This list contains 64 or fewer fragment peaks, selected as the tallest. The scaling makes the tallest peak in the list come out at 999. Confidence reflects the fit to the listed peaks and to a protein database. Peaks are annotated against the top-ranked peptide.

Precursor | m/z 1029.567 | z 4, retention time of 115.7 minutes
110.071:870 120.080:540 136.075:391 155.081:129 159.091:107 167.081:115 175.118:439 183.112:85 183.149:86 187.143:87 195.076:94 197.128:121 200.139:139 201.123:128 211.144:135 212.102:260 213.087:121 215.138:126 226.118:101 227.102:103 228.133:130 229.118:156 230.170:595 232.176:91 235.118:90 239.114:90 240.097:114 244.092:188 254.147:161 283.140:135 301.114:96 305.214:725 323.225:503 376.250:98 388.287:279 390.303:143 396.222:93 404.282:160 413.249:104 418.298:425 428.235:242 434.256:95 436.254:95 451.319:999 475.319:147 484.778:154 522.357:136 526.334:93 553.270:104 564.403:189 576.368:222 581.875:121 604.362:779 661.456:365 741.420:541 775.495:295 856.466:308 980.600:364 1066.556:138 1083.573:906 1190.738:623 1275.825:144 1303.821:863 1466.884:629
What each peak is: {"451.319": "y1", "1303.821": "b6", "305.214": "cleaved tag", "1466.884": "b7", "1190.738": "b5", "136.075": "immonium Y", "661.456": "y3", "980.600": "b3", "775.495": "y4", "564.403": "y2", "244.092": "AGD internal", "1275.825": "a6", "434.256": "b1"}
Putative peptide: [TMTpro]-EK[TMTpro]NPLLYLTGIQTDQAGDISC[Carbamidomethyl]TAEINPLK[TMTpro] (good)
Modified residues: a TMTpro tag on the N-terminus, a TMTpro tag on K2, carbamidomethylation on C21 and a TMTpro tag on K29
Chemical formula: C163[13C]21H303N39[15N]6O57S
Calculated monoisotopic mass: 4114.2442 Da
Intensity explained: 34%
Bond coverage: 9 of 28
Source protein: Integrin alpha-2 (Itga2, Q62469)
Location: 996-1024
Observed mass: 4114.239 Da

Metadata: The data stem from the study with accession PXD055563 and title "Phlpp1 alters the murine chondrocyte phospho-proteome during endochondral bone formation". Organism of origin: Mus musculus. The sample: material: chondrocytes; extract: total protein (unenriched); fraction: 01. The peptides result from digestion with trypsin. What were the spectra measured on? Orbitrap Fusion Lumos.